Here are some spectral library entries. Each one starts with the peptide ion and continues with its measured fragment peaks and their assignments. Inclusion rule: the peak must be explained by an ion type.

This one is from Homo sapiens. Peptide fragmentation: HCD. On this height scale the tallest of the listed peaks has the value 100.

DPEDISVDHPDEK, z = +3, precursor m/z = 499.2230
110.072 → 100 <imm. H>; 129.102 → 70 <y1-H2O>; 130.086 → 24 <y1-NH3>; 147.113 → 34 <y1>;
185.092 → 76 <a2>; 201.123 → 44 <internal IS>; 213.087 → 43 <b2>; 245.078 → 18 <internal ED>;
258.145 → 48 <y2-H2O>; 276.155 → 51 <y2>; 342.128 → 28 <b3>; 457.157 → 17 <b4>;
460.882 → 18 <y12^3>; 463.714 → 34 <y8^2>; 488.235 → 53 <y4>; 625.292 → 19 <y5>;
740.319 → 29 <y6>; 926.417 → 34 <y8>
Estimated confidence: 99%

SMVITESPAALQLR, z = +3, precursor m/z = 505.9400
101.071 → 23 <imm. Q>; 102.055 → 32 <imm. E>; 175.119 → 78 <y1>; 191.085 → 86 <a2>;
219.080 → 77 <b2>; 288.202 → 24 <y2>; 384.739 → 29 <y7^2>; 416.261 → 38 <y3>;
529.346 → 51 <y4>; 600.382 → 100 <y5>; 671.420 → 73 <y6>; 768.472 → 73 <y7>;
855.503 → 30 <y8>; 1085.589 → 20 <y10>
Estimated confidence: 90%

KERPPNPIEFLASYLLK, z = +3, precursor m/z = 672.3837
102.056 → 25 <imm. E>; 120.081 → 93 <imm. F>; 129.102 → 100 <y1-H2O>; 130.087 → 22 <y1-NH3>;
136.076 → 92 <imm. Y>; 147.113 → 30 <y1>; 183.149 → 39 <internal PI-CO>; 187.144 → 13 <y3^2>;
211.144 → 15 <internal PI>; 260.197 → 18 <y2>; 353.186 → 25 <b6-NH3^2>; 361.701 → 17 <b6^2>;
401.714 → 16 <b7-NH3^2>; 410.227 → 46 <b7^2>; 623.378 → 12 <y5>; 694.414 → 30 <y6>;
705.368 → 31 <b6-NH3>; 722.394 → 63 <b6>; 954.571 → 16 <y8>; 1083.608 → 30 <y9>
Estimated confidence: 99%